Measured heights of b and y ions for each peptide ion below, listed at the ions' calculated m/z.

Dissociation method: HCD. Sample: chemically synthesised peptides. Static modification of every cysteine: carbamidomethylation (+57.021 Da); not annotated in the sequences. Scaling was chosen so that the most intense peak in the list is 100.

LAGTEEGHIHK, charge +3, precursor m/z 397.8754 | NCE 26
147.1128: 15 [y(1)]
185.1284: 25 [b(2)]
242.1499: 2 [b(3)]
284.1717: 15 [y(2)]
296.1717: 2 [y(5)++]
360.6930: 3 [y(6)++]
397.2558: 4 [y(3)]
425.2143: 14 [y(7)++]
475.7382: 16 [y(8)++]
504.2489: 100 [y(9)++]
523.2567: 3 [b(10)++]
534.3147: 2 [y(4)]
539.7675: 89 [y(10)++]
591.3362: 17 [y(5)]
720.3787: 15 [y(6)]
795.3632: 3 [b(8)]
849.4213: 9 [y(7)]
950.4690: 4 [y(8)]

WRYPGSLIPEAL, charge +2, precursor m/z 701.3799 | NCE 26
132.1019: 5 [y(1)]
203.1390: 7 [y(2)]
332.1816: 1 [y(3)]
343.1877: 1 [b(2)]
429.2344: 63 [y(4)]
430.7243: 3 [b(7)++]
487.2664: 3 [b(8)++]
506.2510: 1 [b(3)]
542.3184: 2 [y(5)]
600.3140: 2 [b(10)++]
635.8326: 7 [b(11)++]
747.3573: 1 [b(6)]
860.4413: 11 [b(7)]
896.5088: 1 [y(9)]
973.5254: 100 [b(8)]
1199.6207: 7 [b(10)]
1270.6578: 2 [b(11)]

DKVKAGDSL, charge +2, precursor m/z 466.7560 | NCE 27
132.1019: 53 [y(1)]
219.1339: 25 [y(2)]
244.1292: 26 [b(2)]
343.1976: 19 [b(3)]
409.2425: 26 [y(8)++]
590.3144: 43 [y(6)]
689.3828: 100 [y(7)]

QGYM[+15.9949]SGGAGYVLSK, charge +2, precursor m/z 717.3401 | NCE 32
147.1128: 30 [y(1)]
186.0873: 24 [b(2)]
234.1448: 100 [y(2)]
347.2289: 78 [y(3)]
349.1506: 40 [b(3)]
446.2973: 36 [y(4)]
496.1860: 7 [b(4)]
543.2684: 6 [y(11)++]
583.2181: 2 [b(5)]
609.3607: 8 [y(5)]
624.8001: 4 [y(12)++]
640.2396: 5 [b(6)]
666.3821: 31 [y(6)]
697.2610: 1 [b(7)]
737.4192: 13 [y(7)]
768.2981: 1 [b(8)]
794.4407: 24 [y(8)]
825.3196: 5 [b(9)]
851.4622: 52 [y(9)]
938.4942: 76 [y(10)]
988.3829: 5 [b(10)]
1085.5295: 14 [y(11)]
1087.4513: 3 [b(11)]
1200.5354: 1 [b(12)]
1248.5929: 3 [y(12)]
1287.5674: 1 [b(13)]
1305.6144: 4 [y(13)]

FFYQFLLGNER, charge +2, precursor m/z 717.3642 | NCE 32
175.1190: 13 [y(1)]
294.6586: 1 [y(5)++]
295.1441: 68 [b(2)]
304.1616: 4 [y(2)]
351.2007: 1 [y(6)++]
418.2045: 8 [y(3)]
458.2074: 15 [b(3)]
475.2259: 76 [y(4)]
488.7642: 1 [y(8)++]
570.2958: 2 [y(9)++]
586.2660: 8 [b(4)]
588.3100: 63 [y(5)]
701.3940: 62 [y(6)]
733.3344: 4 [b(5)]
846.4185: 1 [b(6)]
848.4625: 100 [y(7)]
959.5026: 15 [b(7)]
976.5211: 49 [y(8)]
1139.5844: 56 [y(9)]
1286.6528: 4 [y(10)]

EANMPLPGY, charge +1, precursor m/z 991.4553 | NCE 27
182.0812: 1 [y(1)]
201.0870: 1 [b(2)]
239.1026: 1 [y(2)]
315.1299: 37 [b(3)]
336.1554: 100 [y(3)]
446.1704: 20 [b(4)]
449.2395: 3 [y(4)]
543.2231: 17 [b(5)]
546.2922: 32 [y(5)]
656.3073: 20 [b(6)]
677.3327: 8 [y(6)]
753.3600: 1 [b(7)]
791.3756: 1 [y(7)]
810.3815: 2 [b(8)]